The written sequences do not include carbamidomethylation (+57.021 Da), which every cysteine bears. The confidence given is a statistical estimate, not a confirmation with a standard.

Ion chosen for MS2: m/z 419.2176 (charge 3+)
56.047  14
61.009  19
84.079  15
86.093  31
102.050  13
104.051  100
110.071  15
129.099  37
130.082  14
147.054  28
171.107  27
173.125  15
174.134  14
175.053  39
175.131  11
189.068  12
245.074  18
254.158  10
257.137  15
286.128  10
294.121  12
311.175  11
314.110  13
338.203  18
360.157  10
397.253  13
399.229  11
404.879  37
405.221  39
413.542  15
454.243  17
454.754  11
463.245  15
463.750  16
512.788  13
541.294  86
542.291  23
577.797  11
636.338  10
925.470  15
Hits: not identified

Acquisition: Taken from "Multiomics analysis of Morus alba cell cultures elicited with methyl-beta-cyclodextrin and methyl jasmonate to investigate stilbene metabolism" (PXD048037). The sample was sourced from Morus alba. Sample details: material: suspension culture cells; extract: total protein, phenol extraction, tryptic digest; treatment: control (unelicited); time: 24 h. Digest: trypsin. Fragmentation: CID; instrument: 6550 iFunnel Q-TOF LC/MS.